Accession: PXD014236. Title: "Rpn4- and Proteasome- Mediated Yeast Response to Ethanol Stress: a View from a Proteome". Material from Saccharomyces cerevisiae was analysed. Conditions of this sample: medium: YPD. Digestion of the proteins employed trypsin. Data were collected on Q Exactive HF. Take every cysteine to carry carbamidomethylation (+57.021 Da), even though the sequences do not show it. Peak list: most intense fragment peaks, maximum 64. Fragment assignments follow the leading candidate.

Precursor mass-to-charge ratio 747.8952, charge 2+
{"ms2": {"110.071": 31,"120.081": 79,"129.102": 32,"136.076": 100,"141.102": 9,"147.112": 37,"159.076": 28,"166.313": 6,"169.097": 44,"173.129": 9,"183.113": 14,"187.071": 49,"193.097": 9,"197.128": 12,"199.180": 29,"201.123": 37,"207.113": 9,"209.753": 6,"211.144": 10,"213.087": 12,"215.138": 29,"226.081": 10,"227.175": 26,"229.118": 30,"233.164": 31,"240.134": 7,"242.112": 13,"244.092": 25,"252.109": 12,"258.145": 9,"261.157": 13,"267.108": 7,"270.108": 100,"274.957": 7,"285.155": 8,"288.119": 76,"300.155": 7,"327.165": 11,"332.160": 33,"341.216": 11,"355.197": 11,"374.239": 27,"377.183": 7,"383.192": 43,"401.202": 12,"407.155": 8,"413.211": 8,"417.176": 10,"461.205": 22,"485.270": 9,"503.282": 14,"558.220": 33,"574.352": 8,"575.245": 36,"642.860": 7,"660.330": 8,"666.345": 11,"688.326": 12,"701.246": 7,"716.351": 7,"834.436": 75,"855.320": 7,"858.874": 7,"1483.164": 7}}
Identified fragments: 120.081 = F immonium; 129.102 = y1-H2O; 136.076 = Y immonium; 141.102 = internal PA-CO; 147.112 = y1; 159.076 = a2; 169.097 = internal PA; 187.071 = b2; 197.128 = internal TI-H2O; 211.144 = internal IP; 215.138 = internal TI; 226.081 = internal EN-H2O; 233.164 = internal IF-CO; 244.092 = internal EN; 261.157 = internal IF; 270.108 = b3-H2O; 288.119 = b3; 332.160 = internal PAY; 374.239 = y3; 383.192 = b4-H2O; 401.202 = b4; 407.155 = internal YEN; 461.205 = internal PAYE; 485.270 = y4-H2O; 503.282 = y4; 575.245 = internal PAYEN; 666.345 = y5; 688.326 = internal PAYENI; 834.436 = y7
Putative peptide: DATIFIPAYENIK (prob. 0.99)
Mods: none
Chemical formula: C70H107N15O21
Calculated monoisotopic mass: 1493.7766 Da
Mass error: -0.5 ppm
Bond coverage: 8 of 12
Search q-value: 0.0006
Protein: Nuclear migration protein NUM1 (NUM1, Q00402)
Residues: 2169-2181
Species: Saccharomyces cerevisiae
Precursor neutral mass: 1493.776 Da
Order not shown by the fragments: D1-A2, F5-I6, P7-A8, N11-I12